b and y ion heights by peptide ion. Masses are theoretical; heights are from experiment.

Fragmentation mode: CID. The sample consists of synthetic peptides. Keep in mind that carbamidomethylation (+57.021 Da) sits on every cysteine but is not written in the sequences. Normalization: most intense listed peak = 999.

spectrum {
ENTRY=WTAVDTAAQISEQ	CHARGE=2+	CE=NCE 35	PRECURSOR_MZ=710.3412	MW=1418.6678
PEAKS
mz: 276.12, int: 70 y2 | mz: 288.13, int: 11 b2 | mz: 359.17, int: 31 b3 | mz: 363.15, int: 443 y3 | mz: 458.24, int: 145 b4
mz: 476.24, int: 394 y4 | mz: 573.27, int: 131 b5 | mz: 604.29, int: 480 y5 | mz: 674.31, int: 340 b6 | mz: 675.33, int: 539 y6
mz: 745.35, int: 332 b7 | mz: 746.37, int: 280 y7 | mz: 816.39, int: 427 b8 | mz: 847.42, int: 104 y8 | mz: 944.45, int: 497 b9
mz: 962.44, int: 258 y9 | mz: 1057.53, int: 999 b10 | mz: 1061.51, int: 61 y10 | mz: 1132.55, int: 10 y11 | mz: 1144.56, int: 164 b11
mz: 1233.60, int: 1 y12 | mz: 1273.61, int: 326 b12
}

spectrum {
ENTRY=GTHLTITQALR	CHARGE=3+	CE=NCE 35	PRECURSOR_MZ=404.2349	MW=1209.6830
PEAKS
mz: 159.08, int: 6 b2 | mz: 175.12, int: 81 y1 | mz: 180.12, int: 7 y3^2 | mz: 205.11, int: 3 b4^2 | mz: 244.15, int: 156 y4^2
mz: 255.64, int: 53 b5^2 | mz: 288.20, int: 288 y2 | mz: 294.68, int: 881 y5^2 | mz: 296.14, int: 57 b3 | mz: 312.18, int: 122 b6^2
mz: 351.22, int: 80 y6^2 | mz: 359.24, int: 923 y3 | mz: 362.70, int: 531 b7^2 | mz: 409.22, int: 104 b4 | mz: 426.73, int: 324 b8^2
mz: 458.28, int: 13 y8^2 | mz: 462.25, int: 176 b9^2 | mz: 487.30, int: 999 y4 | mz: 510.27, int: 120 b5 | mz: 518.79, int: 40 b10^2
mz: 577.34, int: 7 y10^2 | mz: 588.35, int: 295 y5 | mz: 623.35, int: 378 b6 | mz: 701.43, int: 12 y6 | mz: 724.40, int: 91 b7
mz: 852.46, int: 13 b8 | mz: 923.49, int: 9 b9
}

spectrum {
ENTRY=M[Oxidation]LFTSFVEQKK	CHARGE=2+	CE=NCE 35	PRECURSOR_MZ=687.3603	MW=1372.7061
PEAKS
mz: 261.13, int: 256 b2 | mz: 275.21, int: 72 y2 | mz: 316.19, int: 51 y5^2 | mz: 389.73, int: 22 y6^2 | mz: 403.27, int: 190 y3
mz: 408.20, int: 568 b3 | mz: 433.24, int: 56 y7^2 | mz: 483.77, int: 55 y8^2 | mz: 509.24, int: 160 b4 | mz: 532.31, int: 335 y4
mz: 557.30, int: 498 y9^2 | mz: 596.27, int: 57 b5 | mz: 613.84, int: 67 y10^2 | mz: 614.31, int: 119 b10^2 | mz: 631.38, int: 397 y5
mz: 743.34, int: 54 b6 | mz: 778.45, int: 381 y6 | mz: 842.41, int: 79 b7 | mz: 865.48, int: 618 y7 | mz: 966.53, int: 999 y8
mz: 971.45, int: 93 b8 | mz: 1099.51, int: 82 b9 | mz: 1113.59, int: 822 y9 | mz: 1226.68, int: 53 y10 | mz: 1227.61, int: 97 b10
}

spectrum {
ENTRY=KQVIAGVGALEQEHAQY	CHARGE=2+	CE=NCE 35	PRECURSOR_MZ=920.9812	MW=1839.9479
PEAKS
mz: 257.16, int: 3 b2 | mz: 310.14, int: 21 y2 | mz: 356.23, int: 38 b3 | mz: 377.23, int: 2 b8^2 | mz: 381.18, int: 13 y3
mz: 469.30, int: 94 b10^2 | mz: 469.31, int: 94 b4 | mz: 509.24, int: 4 y8^2 | mz: 518.24, int: 108 y4 | mz: 540.35, int: 145 b5
mz: 573.26, int: 7 y10^2 | mz: 597.37, int: 71 b6 | mz: 647.28, int: 40 y5 | mz: 651.31, int: 37 y12^2 | mz: 662.37, int: 15 b13^2
mz: 696.44, int: 303 b7 | mz: 730.90, int: 227 b14^2 | mz: 743.37, int: 37 y14^2 | mz: 753.46, int: 75 b8 | mz: 766.41, int: 389 b15^2
mz: 775.34, int: 211 y6 | mz: 824.50, int: 109 b9 | mz: 830.44, int: 999 b16^2 | mz: 856.93, int: 68 y16^2 | mz: 904.38, int: 146 y7
mz: 937.58, int: 124 b10 | mz: 1017.46, int: 119 y8 | mz: 1066.63, int: 132 b11 | mz: 1088.50, int: 102 y9 | mz: 1145.52, int: 599 y10
mz: 1194.68, int: 59 b12 | mz: 1244.59, int: 91 y11 | mz: 1301.61, int: 424 y12 | mz: 1323.73, int: 165 b13 | mz: 1372.65, int: 327 y13
mz: 1460.79, int: 67 b14 | mz: 1485.73, int: 141 y14 | mz: 1531.82, int: 88 b15 | mz: 1584.80, int: 99 y15 | mz: 1659.88, int: 1 b16
mz: 1712.86, int: 9 y16
}

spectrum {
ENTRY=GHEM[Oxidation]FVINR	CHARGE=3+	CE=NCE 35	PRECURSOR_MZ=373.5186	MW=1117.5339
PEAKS
mz: 175.12, int: 172 y1 | mz: 195.09, int: 3 b2 | mz: 201.63, int: 49 y3^2 | mz: 236.09, int: 5 b4^2 | mz: 251.16, int: 40 y4^2
mz: 289.16, int: 80 y2 | mz: 309.62, int: 54 b5^2 | mz: 324.13, int: 5 b3 | mz: 359.15, int: 999 b6^2 | mz: 398.21, int: 2 y6^2
mz: 402.25, int: 912 y3 | mz: 415.70, int: 48 b7^2 | mz: 462.73, int: 4 y7^2 | mz: 471.17, int: 19 b4 | mz: 472.72, int: 6 b8^2
mz: 501.31, int: 61 y4 | mz: 531.26, int: 217 y8^2 | mz: 618.23, int: 113 b5 | mz: 648.38, int: 4 y5 | mz: 717.30, int: 31 b6
mz: 830.39, int: 1 b7
}

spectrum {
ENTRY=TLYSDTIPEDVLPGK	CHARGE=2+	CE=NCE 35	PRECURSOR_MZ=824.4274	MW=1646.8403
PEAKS
mz: 301.19, int: 199 y3 | mz: 378.20, int: 12 b3 | mz: 379.21, int: 2 y7^2 | mz: 414.27, int: 64 y4 | mz: 427.73, int: 2 y8^2
mz: 465.23, int: 7 b4 | mz: 484.28, int: 2 y9^2 | mz: 513.34, int: 10 y5 | mz: 580.26, int: 71 b5 | mz: 592.31, int: 9 y11^2
mz: 628.37, int: 8 y6 | mz: 681.31, int: 51 b6 | mz: 717.36, int: 77 y13^2 | mz: 757.41, int: 11 y7 | mz: 794.39, int: 265 b7
mz: 854.46, int: 999 y8 | mz: 891.45, int: 2 b8 | mz: 967.55, int: 67 y9 | mz: 1020.49, int: 9 b9 | mz: 1068.59, int: 60 y10
mz: 1135.52, int: 7 b10 | mz: 1183.62, int: 37 y11 | mz: 1234.58, int: 65 b11 | mz: 1270.65, int: 64 y12 | mz: 1347.67, int: 193 b12
mz: 1433.72, int: 34 y13 | mz: 1444.72, int: 6 b13 | mz: 1501.74, int: 5 b14
}

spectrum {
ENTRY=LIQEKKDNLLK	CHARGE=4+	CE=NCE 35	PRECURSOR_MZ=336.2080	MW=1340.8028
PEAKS
mz: 147.11, int: 10 y1 | mz: 187.14, int: 3 y3^2 | mz: 227.18, int: 21 b2 | mz: 244.15, int: 2 y6^3 | mz: 244.17, int: 2 y4^2
mz: 260.20, int: 20 y2 | mz: 285.84, int: 7 b7^3 | mz: 286.85, int: 6 y7^3 | mz: 301.68, int: 1 y5^2 | mz: 306.69, int: 3 b5^2
mz: 323.85, int: 9 b8^3 | mz: 329.87, int: 2 y8^3 | mz: 355.23, int: 8 b3 | mz: 365.73, int: 3 y6^2 | mz: 372.55, int: 203 y9^3
mz: 399.24, int: 12 b10^3 | mz: 410.25, int: 999 y10^3 | mz: 428.25, int: 10 b7^2 | mz: 429.77, int: 38 y7^2 | mz: 484.28, int: 1 b4
mz: 485.27, int: 38 b8^2 | mz: 487.32, int: 7 y4 | mz: 494.30, int: 36 y8^2 | mz: 541.81, int: 16 b9^2 | mz: 558.32, int: 28 y9^2
mz: 598.36, int: 1 b10^2 | mz: 602.35, int: 2 y5 | mz: 612.37, int: 1 b5 | mz: 614.87, int: 1 y10^2 | mz: 730.45, int: 1 y6
mz: 740.47, int: 1 b6 | mz: 855.49, int: 1 b7 | mz: 969.54, int: 1 b8
}

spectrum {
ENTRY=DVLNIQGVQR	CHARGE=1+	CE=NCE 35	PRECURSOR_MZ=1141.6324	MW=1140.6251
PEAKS
mz: 328.19, int: 1 b3 | mz: 402.25, int: 4 y3 | mz: 442.23, int: 29 b4 | mz: 459.27, int: 20 y4 | mz: 555.31, int: 37 b5
mz: 587.33, int: 24 y5 | mz: 683.37, int: 15 b6 | mz: 700.41, int: 50 y6 | mz: 740.39, int: 21 b7 | mz: 814.45, int: 25 y7
mz: 839.46, int: 13 b8 | mz: 927.54, int: 45 y8 | mz: 967.52, int: 15 b9 | mz: 1026.61, int: 999 y9
}

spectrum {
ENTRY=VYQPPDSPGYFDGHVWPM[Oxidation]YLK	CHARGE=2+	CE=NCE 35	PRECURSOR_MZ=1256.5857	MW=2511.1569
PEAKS
mz: 391.20, int: 3 b3 | mz: 423.26, int: 13 y3 | mz: 570.30, int: 3 y4 | mz: 585.30, int: 4 b5 | mz: 631.31, int: 2 y10^2
mz: 667.35, int: 95 y5 | mz: 700.33, int: 21 b6 | mz: 704.84, int: 2 y11^2 | mz: 780.84, int: 5 b14^2 | mz: 786.37, int: 3 y12^2
mz: 787.36, int: 34 b7 | mz: 814.88, int: 3 y13^2 | mz: 830.38, int: 2 b15^2 | mz: 853.43, int: 83 y6 | mz: 863.41, int: 15 y14^2
mz: 884.41, int: 8 b8 | mz: 906.92, int: 52 y15^2 | mz: 923.42, int: 2 b16^2 | mz: 941.44, int: 13 b9 | mz: 952.50, int: 12 y7
mz: 964.44, int: 16 y16^2 | mz: 1012.96, int: 19 y17^2 | mz: 1045.46, int: 1 b18^2 | mz: 1061.49, int: 999 y18^2 | mz: 1089.56, int: 24 y8
mz: 1104.50, int: 16 b10 | mz: 1125.52, int: 50 y19^2 | mz: 1126.99, int: 29 b19^2 | mz: 1146.58, int: 104 y9 | mz: 1183.53, int: 40 b20^2
mz: 1207.05, int: 46 y20^2 | mz: 1261.60, int: 6 y10 | mz: 1366.59, int: 21 b12 | mz: 1408.67, int: 59 y11 | mz: 1423.62, int: 11 b13
mz: 1560.68, int: 16 b14 | mz: 1571.74, int: 9 y12 | mz: 1628.76, int: 17 y13 | mz: 1659.74, int: 76 b15 | mz: 1725.81, int: 95 y14
mz: 1812.84, int: 95 y15 | mz: 1845.82, int: 125 b16 | mz: 1927.87, int: 4 y16 | mz: 1942.88, int: 5 b17
}